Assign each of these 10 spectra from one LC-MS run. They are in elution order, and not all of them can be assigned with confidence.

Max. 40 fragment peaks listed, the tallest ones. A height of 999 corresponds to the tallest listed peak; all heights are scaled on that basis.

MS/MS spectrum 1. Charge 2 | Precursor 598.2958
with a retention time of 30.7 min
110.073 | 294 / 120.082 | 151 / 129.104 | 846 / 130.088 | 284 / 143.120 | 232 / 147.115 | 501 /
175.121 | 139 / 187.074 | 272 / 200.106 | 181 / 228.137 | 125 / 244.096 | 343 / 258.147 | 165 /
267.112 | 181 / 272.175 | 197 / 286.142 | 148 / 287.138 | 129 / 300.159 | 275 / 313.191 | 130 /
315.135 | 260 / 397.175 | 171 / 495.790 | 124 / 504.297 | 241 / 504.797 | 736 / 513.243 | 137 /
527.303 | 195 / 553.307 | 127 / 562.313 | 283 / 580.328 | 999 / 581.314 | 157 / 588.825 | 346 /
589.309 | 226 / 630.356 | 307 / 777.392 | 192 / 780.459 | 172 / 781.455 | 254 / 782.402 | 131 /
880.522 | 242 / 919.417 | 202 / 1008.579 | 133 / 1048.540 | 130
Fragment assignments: 147.115 y1, 630.356 y6, 777.392 y7, 513.243 y9^2, 130.088 y1-17, 258.147 y5-18^2, 143.120 a2
Rank 1: GLTM(ox)M(ox)PESVAK (0.90)

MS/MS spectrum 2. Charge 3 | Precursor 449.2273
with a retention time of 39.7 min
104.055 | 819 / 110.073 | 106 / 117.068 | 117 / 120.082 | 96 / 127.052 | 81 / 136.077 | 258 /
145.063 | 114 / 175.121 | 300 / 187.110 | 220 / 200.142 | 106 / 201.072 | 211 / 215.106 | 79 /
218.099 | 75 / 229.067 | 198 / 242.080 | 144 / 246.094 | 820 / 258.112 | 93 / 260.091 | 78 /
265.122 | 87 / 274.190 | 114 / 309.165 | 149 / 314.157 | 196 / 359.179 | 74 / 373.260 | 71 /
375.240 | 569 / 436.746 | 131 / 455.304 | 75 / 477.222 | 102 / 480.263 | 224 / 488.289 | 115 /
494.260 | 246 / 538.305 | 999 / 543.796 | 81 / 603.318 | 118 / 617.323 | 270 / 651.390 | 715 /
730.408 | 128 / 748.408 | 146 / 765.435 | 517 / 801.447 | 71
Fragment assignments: 175.121 y1, 480.263 y4, 617.323 y5, 309.165 y5^2, 730.408 y6, 801.447 y7, 436.746 y8^2, 494.260 y9^2, 543.796 y10^2, 145.063 b2, 260.091 b3, 127.052 b2-18, 242.080 b3-18, 117.068 a2, 258.112 int. DAA, 110.073 imm(H), 136.077 imm(Y)
Rank 1: GSDVDAALHYAAR (0.99)
Probable second peptide in the scan: MNIYTVR (2+, m/z 448.74): 246.094 b2, 274.190 y2, 359.179 b3, 375.240 y3, 538.305 y4, 651.390 y5, 765.435 y6

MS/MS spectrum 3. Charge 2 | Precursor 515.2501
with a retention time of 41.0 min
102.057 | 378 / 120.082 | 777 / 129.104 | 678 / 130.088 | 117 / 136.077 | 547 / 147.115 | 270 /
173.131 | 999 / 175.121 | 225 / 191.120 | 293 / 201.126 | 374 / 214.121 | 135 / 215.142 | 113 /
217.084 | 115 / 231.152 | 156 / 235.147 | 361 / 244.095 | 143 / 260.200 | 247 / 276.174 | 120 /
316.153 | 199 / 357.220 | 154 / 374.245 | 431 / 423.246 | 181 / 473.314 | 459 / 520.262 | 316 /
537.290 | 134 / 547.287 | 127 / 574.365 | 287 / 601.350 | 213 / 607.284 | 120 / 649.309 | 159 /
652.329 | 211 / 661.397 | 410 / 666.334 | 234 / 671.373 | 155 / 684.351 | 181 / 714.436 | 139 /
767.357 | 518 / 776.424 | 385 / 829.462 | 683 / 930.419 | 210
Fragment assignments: 175.121 y1, 652.329 y4, 767.357 y5, 930.419 y6, 235.147 a2, 136.077 imm(Y)
Rank 1: VYDQYWR (0.98)

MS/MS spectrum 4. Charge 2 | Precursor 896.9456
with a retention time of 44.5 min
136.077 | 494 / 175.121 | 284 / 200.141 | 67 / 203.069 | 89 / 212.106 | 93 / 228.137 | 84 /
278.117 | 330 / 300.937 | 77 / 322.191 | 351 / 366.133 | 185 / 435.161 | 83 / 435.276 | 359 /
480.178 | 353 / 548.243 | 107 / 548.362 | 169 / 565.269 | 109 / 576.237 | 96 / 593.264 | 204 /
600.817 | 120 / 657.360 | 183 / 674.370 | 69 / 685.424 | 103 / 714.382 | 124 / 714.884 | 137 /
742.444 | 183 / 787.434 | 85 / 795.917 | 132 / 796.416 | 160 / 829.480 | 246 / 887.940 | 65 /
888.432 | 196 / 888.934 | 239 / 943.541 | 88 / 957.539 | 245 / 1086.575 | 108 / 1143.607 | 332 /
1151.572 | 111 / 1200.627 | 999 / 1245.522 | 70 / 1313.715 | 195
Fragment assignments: 175.121 y1, 322.191 y2, 435.276 y3, 548.362 y4, 685.424 y5, 742.444 y6, 829.480 y7, 957.539 y8, 1086.575 y9, 1143.607 y10, 1200.627 y11, 600.817 y11^2, 1313.715 y12, 657.360 y12^2, 714.382 y13^2, 795.917 y14^2, 203.069 b2, 366.133 b3, 480.178 b4, 593.264 b5, 1245.522 b12, 576.237 b5-17, 565.269 a5, 887.940 precursor-18^2, 888.432 precursor-17^2, 200.141 int. NL-28, 228.137 int. NL, 278.117 int. YN, 136.077 imm(Y), 714.884 y13^2 M+1, 796.416 y14^2 M+1, 888.934 precursor-17^2 M+1
Rank 1: SDYNLGGEQSGHIIFR (0.99)

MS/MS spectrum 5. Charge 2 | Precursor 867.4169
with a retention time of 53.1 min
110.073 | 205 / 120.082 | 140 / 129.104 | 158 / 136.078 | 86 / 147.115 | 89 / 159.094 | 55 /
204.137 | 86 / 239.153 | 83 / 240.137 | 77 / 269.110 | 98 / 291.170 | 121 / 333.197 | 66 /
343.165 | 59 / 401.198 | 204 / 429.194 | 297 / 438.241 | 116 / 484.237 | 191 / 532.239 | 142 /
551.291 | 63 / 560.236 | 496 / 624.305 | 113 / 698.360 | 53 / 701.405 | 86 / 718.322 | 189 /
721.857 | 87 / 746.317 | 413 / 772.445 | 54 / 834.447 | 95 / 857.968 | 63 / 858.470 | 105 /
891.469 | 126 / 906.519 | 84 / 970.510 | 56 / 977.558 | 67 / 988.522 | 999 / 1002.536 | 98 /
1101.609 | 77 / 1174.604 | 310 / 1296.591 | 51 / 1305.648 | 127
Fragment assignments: 147.115 y1, 204.137 y2, 291.170 y3, 438.241 y4, 624.305 y6, 834.447 y8, 891.469 y9, 988.522 y10, 1174.604 y11, 1305.648 y12, 721.857 y13^2, 429.194 b4, 560.236 b5, 746.317 b6, 1296.591 b12, 129.104 y1-18, 970.510 y10-18, 401.198 a4, 532.239 a5, 718.322 a6, 269.110 int. HM, 551.291 int. PGPLGE, 110.073 imm(H), 120.082 imm(F), 136.078 imm(Y), 159.094 imm(W)
Rank 1: AGYHMWPGPLGEFSGK (0.99)

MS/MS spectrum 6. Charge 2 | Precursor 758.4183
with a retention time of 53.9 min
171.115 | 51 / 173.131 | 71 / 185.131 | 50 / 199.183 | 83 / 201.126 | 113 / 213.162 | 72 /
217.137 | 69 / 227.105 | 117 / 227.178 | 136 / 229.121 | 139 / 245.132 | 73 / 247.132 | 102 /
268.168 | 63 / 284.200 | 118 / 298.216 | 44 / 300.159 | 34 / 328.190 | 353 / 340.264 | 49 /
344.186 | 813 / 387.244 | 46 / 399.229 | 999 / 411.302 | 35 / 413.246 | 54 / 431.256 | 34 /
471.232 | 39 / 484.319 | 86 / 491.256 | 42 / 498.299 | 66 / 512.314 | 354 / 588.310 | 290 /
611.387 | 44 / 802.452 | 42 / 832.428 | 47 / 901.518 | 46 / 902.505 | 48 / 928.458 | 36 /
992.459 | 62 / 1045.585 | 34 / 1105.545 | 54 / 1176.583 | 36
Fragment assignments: 992.459 y8, 1105.545 y9, 1176.583 y10, 227.178 b2, 340.264 b3, 411.302 b4, 928.458 y8-64, 199.183 a2
Rank 1: ILLALDANLQEM(ox)R (0.90)

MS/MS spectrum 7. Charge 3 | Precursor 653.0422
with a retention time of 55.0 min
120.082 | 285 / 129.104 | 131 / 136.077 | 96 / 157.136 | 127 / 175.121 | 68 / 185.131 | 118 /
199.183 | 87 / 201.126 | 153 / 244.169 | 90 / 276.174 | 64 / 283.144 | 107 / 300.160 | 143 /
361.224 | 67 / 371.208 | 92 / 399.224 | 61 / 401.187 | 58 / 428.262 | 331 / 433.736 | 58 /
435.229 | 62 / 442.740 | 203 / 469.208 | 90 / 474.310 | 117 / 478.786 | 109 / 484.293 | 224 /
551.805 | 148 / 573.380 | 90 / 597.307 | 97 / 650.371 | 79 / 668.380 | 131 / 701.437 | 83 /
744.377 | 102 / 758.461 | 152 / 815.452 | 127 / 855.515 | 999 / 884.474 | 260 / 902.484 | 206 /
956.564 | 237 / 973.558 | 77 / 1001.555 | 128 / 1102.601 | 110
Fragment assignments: 175.121 y1, 361.224 y3, 474.310 y4, 573.380 y5, 701.437 y6, 758.461 y7, 855.515 y8, 428.262 y8^2, 956.564 y9, 478.786 y9^2, 371.208 b3, 484.293 b4, 668.380 b6, 815.452 b7, 902.484 b8, 1001.555 b9, 1102.601 b10, 551.805 b10^2, 650.371 b6-18, 399.224 b7-18^2, 884.474 b8-18, 442.740 b8-18^2, 973.558 a9, 201.126 int. VT, 283.144 int. PGQ, 435.229 int. FSVT, 120.082 imm(F)
Rank 1: RVDIPSFSVTPGQVISVR (0.99)

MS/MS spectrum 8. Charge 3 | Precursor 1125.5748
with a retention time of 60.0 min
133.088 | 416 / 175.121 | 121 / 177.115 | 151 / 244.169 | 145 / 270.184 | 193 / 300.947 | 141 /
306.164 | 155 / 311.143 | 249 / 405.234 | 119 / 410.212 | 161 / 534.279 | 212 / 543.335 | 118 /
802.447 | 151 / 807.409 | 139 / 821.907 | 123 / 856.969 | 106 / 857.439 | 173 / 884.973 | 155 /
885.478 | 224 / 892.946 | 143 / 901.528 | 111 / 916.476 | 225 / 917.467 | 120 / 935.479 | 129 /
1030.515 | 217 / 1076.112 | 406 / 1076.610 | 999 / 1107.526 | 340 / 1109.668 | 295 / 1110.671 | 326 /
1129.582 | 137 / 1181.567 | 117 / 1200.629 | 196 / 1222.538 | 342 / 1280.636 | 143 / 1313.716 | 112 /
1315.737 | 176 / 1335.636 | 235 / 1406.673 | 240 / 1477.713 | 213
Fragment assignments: 175.121 y1, 306.164 y2, 1222.538 y11, 1335.636 y12, 1406.673 y13, 1477.713 y14, 1181.567 b11, 1280.636 b12, 821.907 b15^2, 892.946 b17^2
Rank 1: LLDHMTSNPTAVAQYAAIAALNGNQSSVETMR (0.70); LLDHMTSNPTAVAQYAAIAALNGDQSSVEVMR selected as M+1 (0.20)
More than one sequence is compatible with the scan.

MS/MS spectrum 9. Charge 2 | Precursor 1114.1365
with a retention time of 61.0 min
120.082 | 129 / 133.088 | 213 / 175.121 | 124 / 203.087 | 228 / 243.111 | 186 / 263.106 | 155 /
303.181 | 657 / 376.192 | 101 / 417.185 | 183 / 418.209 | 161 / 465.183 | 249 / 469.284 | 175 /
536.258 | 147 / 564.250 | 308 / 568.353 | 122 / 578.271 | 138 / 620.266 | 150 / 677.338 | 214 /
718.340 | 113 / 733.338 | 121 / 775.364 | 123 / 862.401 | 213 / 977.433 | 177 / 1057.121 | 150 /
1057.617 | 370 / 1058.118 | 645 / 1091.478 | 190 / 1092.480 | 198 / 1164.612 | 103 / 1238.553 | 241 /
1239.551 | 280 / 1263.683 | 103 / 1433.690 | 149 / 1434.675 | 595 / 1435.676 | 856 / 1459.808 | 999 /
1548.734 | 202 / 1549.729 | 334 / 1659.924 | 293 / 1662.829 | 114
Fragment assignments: 175.121 y1, 1164.612 y11, 1263.683 y12, 1459.808 y14, 1659.924 y16, 469.284 b4, 568.353 b5, 120.082 imm(F)
Rank 1: LLNQVSLPVVETFQGAGVISR (0.90)
Probable second peptide in the scan: MAVDFLNPVFNNELSDDQR (2+, m/z 1112.54): 203.087 b2, 303.181 y2, 417.185 b4, 418.209 y3, 620.266 y5, 677.338 b6, 862.401 y7, 1433.690 y12

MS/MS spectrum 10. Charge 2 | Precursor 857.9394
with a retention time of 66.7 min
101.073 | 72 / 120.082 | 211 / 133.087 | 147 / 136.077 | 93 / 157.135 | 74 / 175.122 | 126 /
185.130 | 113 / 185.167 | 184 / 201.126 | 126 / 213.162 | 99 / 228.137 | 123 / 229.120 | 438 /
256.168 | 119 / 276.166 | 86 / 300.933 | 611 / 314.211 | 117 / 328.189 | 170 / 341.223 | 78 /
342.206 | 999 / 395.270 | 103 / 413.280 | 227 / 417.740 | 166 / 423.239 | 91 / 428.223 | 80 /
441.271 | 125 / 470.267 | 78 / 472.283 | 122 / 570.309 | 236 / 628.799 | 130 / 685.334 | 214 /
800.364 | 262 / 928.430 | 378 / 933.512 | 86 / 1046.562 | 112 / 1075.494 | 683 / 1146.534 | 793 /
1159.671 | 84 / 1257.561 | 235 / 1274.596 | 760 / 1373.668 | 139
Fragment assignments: 175.122 y1, 276.166 y2, 423.239 y3, 570.309 y4, 685.334 y5, 800.364 y6, 928.430 y7, 1075.494 y8, 1146.534 y9, 1274.596 y10, 1373.668 y11, 229.120 b2, 342.206 b3, 441.271 b4, 1257.561 y10-17, 628.799 y10-18^2, 201.126 a2, 314.211 a3, 413.280 a4, 185.167 int. LV-28, 213.162 int. LV, 228.137 int. VQ, 328.189 int. DLV, 341.223 int. LVQ, 101.073 imm(Q), 120.082 imm(F)
Rank 1: LDLVQAFQDDFFTR (0.99)

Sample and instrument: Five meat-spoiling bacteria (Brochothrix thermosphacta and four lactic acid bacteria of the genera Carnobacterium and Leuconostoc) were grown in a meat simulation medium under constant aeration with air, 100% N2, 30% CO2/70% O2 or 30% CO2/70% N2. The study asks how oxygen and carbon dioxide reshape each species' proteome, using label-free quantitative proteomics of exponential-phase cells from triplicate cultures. Sample conditions: material: bacterial cells; medium: meat simulation medium; time: exponential growth phase. Digested with trypsin. Instrument: Q Exactive HF-X (fragmentation by HCD).